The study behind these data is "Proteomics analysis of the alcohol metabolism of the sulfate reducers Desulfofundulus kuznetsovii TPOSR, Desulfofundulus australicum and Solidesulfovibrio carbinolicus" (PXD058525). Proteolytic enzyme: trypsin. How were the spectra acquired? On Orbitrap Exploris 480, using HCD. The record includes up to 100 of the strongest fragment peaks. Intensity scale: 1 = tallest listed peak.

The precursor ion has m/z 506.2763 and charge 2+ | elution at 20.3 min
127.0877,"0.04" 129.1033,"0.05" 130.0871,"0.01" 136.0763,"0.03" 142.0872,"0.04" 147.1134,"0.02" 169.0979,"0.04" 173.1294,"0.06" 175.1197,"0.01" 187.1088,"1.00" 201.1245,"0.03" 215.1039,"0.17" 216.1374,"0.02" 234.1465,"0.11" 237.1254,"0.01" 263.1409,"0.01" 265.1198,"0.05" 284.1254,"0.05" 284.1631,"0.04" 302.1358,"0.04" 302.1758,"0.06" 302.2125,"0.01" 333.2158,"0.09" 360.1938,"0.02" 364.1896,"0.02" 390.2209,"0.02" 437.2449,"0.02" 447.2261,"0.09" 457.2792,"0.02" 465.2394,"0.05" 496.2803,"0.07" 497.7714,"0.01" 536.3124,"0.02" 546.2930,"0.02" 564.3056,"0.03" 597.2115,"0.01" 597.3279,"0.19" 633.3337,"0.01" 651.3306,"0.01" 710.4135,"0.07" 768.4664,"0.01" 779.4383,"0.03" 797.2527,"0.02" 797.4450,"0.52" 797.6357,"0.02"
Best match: DVSLTYVSK
P(correct): 99%
Elemental formula: C45H74N10O16
Calculated monoisotopic mass: 1010.5284 Da
Precursor error: +9.5 ppm
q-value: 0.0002
Protein match: Uncharacterized protein (C3Y92_16525, A0A4P6HRC0)
Position in protein: 60-68
Stretches of unproven order: D1-V2
Assigned peaks: y1-H2O+ = 129.1033, y1-NH3+ = 130.0871, Y immonium = 136.0763, y1+ = 147.1134, internal-SL-CO = 173.1294, a2+ = 187.1088, internal-SL = 201.1245, b2+ = 215.1039, y2-H2O+ = 216.1374, y2+ = 234.1465, internal-TY-CO = 237.1254, internal-YV = 263.1409, internal-TY = 265.1198, b3-H2O+ = 284.1254, b3+ = 302.1358, y3+ = 333.2158, internal-TYV = 364.1896, y7-H2O++ = 390.2209, internal-SLTY = 465.2394, y4+ = 496.2803, y5+ = 597.3279, y6+ = 710.4135, y7-H2O+ = 779.4383, y7+ = 797.4450